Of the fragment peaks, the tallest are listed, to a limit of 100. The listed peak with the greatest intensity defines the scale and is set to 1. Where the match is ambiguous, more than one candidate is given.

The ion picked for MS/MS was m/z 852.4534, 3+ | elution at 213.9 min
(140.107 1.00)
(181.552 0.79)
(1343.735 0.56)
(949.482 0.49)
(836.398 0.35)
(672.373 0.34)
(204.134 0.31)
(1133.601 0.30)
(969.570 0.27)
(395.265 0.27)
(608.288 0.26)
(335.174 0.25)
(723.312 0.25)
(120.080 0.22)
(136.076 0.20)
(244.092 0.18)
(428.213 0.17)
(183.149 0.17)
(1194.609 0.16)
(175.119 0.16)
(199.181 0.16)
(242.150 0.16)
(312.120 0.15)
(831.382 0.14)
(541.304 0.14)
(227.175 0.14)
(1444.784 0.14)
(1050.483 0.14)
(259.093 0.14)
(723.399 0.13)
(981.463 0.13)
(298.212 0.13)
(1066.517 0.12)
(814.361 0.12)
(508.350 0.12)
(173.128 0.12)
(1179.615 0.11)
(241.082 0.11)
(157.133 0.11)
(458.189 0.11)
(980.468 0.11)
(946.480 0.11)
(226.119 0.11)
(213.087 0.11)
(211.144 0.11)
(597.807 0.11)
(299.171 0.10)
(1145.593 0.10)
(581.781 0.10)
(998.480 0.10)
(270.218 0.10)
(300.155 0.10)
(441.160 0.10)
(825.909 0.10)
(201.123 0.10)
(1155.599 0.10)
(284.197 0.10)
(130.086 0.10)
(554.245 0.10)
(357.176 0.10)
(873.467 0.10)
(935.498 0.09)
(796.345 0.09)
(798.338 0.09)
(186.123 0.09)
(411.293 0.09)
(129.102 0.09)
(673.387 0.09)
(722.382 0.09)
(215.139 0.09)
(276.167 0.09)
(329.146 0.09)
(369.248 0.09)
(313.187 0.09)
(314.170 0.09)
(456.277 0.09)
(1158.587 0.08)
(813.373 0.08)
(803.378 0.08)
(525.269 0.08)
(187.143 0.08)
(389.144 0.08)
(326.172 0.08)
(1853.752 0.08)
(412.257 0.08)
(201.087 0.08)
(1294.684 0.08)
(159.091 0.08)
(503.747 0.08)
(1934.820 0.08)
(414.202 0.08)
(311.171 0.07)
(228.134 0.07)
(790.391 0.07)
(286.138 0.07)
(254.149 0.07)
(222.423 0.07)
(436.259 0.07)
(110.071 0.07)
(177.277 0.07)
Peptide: QAEELNEK[Propionyl]LTPLK[Propionyl]LIDSWMGK (0.90)
PTMs: propionylation on K8 and propionylation on K13; Precursor error: +1.2 ppm; Intensity explained: 39%; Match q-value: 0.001; From protein: ATP-dependent DNA helicase Q1 (RECQL, P46063); Location: 502-522; Measured neutral mass: 2554.338 Da
Annotation: y2 204.134; y3 335.174; y5 608.288; y6 723.312; y7 836.398; y8 949.482; y9 1133.601; y11 1343.735; y11²⁺ 672.373; y12 1444.784; b3 329.146; b4 458.189; b7 814.361; b8 998.480; y1-H2O 129.102; y1-NH3 130.086; y2-H2O 186.123; b3-NH3 312.120; b4-NH3 441.160; b5-NH3 554.245; b7-H2O 796.345; b8-H2O 980.468; b10-H2O 1194.609; b10-H2O²⁺ 597.807; int. ELN 357.176; int. DSW 389.144; int. PLK[Propionyl] 395.265; int. LK[Propionyl]L 411.293; int. NEK[Propionyl] 428.213; int. PLK[Propionyl]L 508.350; W immonium 159.091

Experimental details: The study covers Escherichia coli and Homo sapiens. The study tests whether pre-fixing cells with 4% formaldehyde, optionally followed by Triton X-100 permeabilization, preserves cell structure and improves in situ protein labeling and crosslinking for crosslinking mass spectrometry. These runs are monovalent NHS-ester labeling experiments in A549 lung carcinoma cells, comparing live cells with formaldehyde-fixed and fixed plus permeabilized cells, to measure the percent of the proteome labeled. Experimental condition: strain: A549; material: cells; treatment: 4% formaldehyde fixation; dose: 1 mM labeling reagent; time: 30 min labeling; medium: Ham's F-12K with 10% FBS. Peptides were generated by digestion with trypsin. Mass spectrometer: Orbitrap Eclipse. Fragmentation method: HCD.